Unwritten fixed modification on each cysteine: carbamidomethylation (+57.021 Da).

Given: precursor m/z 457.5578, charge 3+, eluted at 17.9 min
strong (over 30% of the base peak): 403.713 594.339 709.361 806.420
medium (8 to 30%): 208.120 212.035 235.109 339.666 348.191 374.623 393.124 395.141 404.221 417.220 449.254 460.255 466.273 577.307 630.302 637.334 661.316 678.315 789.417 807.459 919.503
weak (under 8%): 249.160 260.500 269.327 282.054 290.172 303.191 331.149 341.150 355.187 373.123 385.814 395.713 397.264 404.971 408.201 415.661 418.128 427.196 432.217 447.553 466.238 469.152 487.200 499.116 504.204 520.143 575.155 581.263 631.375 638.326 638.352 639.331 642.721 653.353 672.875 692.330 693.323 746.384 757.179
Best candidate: GCSFLPDQYRK (99%)
Formula: C60H91N17O18S
Theoretical neutral mass: 1369.6449 Da
Bond coverage: 5 of 10
Order not fixed by the main ion series: G1-C2, S3-F4, Q8-K11
Matched peaks: 594.339 y4, 709.361 y5, 355.187 y5^2, 806.420 y6, 403.713 y6^2, 919.503 y7, 460.255 y7^2, 577.307 y9^2, 449.254 y3-17, 235.109 SF internal, 341.150 PDQ internal, 348.191 SFL internal, 395.141 CSF internal

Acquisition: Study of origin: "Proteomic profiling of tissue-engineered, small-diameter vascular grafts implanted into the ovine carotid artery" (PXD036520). Sample species: Ovis aries. The digestion used trypsin. Spectra from timsTOF Pro.